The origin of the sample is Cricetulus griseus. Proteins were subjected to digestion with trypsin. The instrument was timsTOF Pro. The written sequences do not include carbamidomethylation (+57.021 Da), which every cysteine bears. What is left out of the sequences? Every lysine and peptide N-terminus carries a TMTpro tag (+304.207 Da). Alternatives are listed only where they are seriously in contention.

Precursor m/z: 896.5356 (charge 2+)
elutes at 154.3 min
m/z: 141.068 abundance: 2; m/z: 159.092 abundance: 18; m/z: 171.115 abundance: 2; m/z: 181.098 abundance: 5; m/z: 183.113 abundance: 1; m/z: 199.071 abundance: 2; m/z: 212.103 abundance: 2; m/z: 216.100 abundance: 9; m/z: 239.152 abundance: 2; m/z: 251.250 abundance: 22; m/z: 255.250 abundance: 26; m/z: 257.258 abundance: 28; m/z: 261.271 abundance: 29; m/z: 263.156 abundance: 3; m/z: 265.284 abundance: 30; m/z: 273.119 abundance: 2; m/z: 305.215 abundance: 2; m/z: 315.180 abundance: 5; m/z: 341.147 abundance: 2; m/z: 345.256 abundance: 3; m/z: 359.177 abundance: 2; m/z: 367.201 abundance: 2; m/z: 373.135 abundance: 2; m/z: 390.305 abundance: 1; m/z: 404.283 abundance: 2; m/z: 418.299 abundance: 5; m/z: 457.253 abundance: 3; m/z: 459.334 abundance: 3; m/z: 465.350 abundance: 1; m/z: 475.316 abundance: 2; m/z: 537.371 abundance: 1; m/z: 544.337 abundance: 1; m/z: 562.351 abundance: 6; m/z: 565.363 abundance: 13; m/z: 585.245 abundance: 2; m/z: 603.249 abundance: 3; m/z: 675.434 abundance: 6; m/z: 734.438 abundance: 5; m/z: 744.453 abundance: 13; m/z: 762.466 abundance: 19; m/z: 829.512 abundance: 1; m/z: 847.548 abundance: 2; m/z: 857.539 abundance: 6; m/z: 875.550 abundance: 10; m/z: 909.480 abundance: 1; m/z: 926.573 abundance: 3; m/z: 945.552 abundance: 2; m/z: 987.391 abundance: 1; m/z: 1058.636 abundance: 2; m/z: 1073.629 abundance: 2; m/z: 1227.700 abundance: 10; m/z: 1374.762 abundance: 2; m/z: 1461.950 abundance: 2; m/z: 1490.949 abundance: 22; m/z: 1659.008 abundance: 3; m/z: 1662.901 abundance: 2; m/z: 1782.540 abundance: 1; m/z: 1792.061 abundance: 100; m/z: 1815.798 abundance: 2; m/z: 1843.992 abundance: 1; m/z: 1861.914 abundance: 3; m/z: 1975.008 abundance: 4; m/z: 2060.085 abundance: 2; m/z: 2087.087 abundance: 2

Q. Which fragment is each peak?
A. 734.438 [y4], 1227.700 [y8], 1374.762 [y9], 418.299 [b1], 565.363 [b2], 945.552 [b5], 1058.636 [b6], 1490.949 [b7], 1659.008 [b9], 829.512 [y5-H2O], 390.305 [a1], 537.371 [a2], 1792.061 [parent], 159.092 [W immonium], 305.215 [whole tag]

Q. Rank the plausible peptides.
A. LFPPWIKPAD
Confidence in the match: 99%

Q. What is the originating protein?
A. Pre-mRNA-processing-splicing factor 8 (Prpf8, A0A9J7GDA7), residues 935 to 944 (shared; other genes: 1).

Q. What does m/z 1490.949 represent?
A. The signal at m/z 1490.949 corresponds to b7, namely the first 7 residues (LFPPWIK), charge 1+.

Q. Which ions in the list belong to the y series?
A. y4, y8 and y9.